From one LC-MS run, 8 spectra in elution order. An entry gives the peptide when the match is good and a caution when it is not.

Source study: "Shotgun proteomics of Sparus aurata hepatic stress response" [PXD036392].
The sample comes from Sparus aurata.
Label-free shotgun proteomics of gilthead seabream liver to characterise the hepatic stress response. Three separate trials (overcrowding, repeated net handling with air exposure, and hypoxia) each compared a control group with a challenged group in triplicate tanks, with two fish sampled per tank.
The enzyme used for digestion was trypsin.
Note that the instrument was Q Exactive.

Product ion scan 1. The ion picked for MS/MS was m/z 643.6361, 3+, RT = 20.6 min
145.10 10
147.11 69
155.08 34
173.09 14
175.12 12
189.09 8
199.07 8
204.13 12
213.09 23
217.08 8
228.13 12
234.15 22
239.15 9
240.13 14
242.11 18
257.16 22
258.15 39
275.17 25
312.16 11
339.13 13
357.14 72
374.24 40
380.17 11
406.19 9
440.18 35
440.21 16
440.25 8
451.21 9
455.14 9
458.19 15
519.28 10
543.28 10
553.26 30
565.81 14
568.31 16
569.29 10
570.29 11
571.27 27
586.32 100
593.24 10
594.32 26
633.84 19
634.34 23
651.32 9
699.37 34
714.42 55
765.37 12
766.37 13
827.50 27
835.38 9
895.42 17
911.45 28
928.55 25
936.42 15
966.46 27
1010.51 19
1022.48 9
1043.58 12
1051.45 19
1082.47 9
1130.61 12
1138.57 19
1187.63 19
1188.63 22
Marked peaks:
mz,ion
147.11,y1
1051.45,y9
936.42,y8
173.09,y3-H2O++
766.37,y14-H2O++
765.37,b8
380.17,b4
593.24,y5
451.21,b5
835.38,y7
651.32,b7
Sequence: ANGHASINIDTNKDDTDK (confidence 90%)

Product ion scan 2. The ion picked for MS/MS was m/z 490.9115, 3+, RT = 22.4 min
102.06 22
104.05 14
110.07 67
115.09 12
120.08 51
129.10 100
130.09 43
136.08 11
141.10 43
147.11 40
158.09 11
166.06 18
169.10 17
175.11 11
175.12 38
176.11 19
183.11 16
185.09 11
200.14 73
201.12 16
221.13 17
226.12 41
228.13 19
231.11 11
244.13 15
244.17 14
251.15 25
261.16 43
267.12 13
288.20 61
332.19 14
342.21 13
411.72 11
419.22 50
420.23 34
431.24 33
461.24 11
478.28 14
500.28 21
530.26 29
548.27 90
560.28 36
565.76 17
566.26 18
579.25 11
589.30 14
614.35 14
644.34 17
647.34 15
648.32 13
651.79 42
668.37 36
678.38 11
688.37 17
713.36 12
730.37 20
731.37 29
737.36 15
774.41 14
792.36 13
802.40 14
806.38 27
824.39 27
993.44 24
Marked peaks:
mz,ion
129.10,y1-H2O
548.27,y5
200.14,a2
110.07,imm. H
419.22,y4
261.16,y2
130.09,y1-NH3
147.11,y1
530.26,y5-H2O
806.38,b8-H2O
824.39,b8
993.44,y10
102.06,imm. E
228.13,b2
566.26,y11++ isotope
565.76,y11++
647.34,y6
244.13,y2-NH3
737.36,b7
478.28,b4
332.19,y3
Sequence: NIIHGSDSVESANK (confidence 99%)

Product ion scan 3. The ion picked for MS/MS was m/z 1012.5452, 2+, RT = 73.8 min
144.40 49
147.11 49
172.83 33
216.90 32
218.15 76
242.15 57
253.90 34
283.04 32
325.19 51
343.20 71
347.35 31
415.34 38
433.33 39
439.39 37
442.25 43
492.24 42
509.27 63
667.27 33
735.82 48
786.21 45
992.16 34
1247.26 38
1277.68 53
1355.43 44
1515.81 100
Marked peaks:
mz,ion
1515.81,b13
218.15,y2
343.20,b3
509.27,y4
242.15,b2
1277.68,y11
325.19,b3-H2O
147.11,y1
492.24,y4-NH3
Sequence: IQTYLQSTRPIVDQYAK (confidence 90%)

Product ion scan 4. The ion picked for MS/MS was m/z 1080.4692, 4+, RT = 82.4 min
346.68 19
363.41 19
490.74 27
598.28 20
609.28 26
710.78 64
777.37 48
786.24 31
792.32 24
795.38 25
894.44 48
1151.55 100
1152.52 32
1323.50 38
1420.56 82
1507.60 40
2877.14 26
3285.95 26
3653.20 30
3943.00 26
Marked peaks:
mz,ion
1151.55,b10
1420.56,y12
710.78,y12++
777.37,b7-H2O
894.44,b8
1507.60,y13
1323.50,y11
609.28,b5
795.38,b7
792.32,y6
598.28,int(PEGQVS)
Sequence: AHDWVSVVEQPETVGGETHDQPEGQVSPGETEDEEEEEK (confidence 60%)

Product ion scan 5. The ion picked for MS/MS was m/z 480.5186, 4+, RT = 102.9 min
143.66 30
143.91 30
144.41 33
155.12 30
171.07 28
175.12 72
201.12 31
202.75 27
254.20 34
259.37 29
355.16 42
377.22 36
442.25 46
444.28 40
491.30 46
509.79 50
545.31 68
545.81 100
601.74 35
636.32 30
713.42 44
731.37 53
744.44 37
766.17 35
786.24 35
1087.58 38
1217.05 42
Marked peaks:
mz,ion
175.12,y1
545.31,y10++
731.37,b6
509.79,y9++
355.16,int(PQE)
444.28,y8++
377.22,b3
Sequence: KFTPQEVAMATVTALRR (confidence 90%)

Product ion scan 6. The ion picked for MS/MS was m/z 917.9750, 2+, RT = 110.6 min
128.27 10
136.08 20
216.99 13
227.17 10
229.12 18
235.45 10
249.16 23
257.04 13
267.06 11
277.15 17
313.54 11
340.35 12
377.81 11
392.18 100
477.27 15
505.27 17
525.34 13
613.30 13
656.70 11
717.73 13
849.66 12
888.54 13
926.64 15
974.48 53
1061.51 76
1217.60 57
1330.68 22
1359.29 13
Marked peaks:
mz,ion
392.18,b3
1061.51,y10
1217.60,y12
974.48,y9
249.16,a2
1330.68,y13
136.08,imm. Y
229.12,int(DI)
277.15,b2
505.27,b4
477.27,a4
227.17,int(IL)
Sequence: LYDILGVSPSASENELK (confidence 90%)

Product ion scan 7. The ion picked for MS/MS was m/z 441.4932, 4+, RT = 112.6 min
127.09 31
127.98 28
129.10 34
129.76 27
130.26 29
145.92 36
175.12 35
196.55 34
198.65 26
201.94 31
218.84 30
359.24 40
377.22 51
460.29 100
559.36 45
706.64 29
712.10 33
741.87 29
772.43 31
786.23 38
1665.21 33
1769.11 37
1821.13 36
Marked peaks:
mz,ion
460.29,y4
377.22,b3
559.36,y5
359.24,y3
175.12,y1
Sequence: KFTPQEVAMATVTALR (confidence 90%)

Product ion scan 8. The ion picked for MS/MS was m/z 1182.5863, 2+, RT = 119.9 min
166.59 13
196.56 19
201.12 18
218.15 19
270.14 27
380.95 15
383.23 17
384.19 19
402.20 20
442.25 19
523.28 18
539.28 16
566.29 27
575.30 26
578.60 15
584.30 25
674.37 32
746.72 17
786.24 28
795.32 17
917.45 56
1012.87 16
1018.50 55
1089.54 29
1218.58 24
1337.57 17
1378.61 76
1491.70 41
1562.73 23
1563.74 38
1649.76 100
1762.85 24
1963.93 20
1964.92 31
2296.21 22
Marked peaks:
mz,ion
1649.76,y16
1378.61,y13
917.45,y9
1018.50,y10
1491.70,y14
1563.74,y15 isotope
674.37,y6
1089.54,y11
270.14,b3-H2O
575.30,y5
584.30,b6-H2O
1762.85,y17
1218.58,y12
1562.73,y15
402.20,int(SSIN)
1963.93,y19
218.15,y2
201.12,b2
383.23,b4-H2O
Sequence: ISSINSISALC(cam)EATGADVEEVAK (confidence 99%)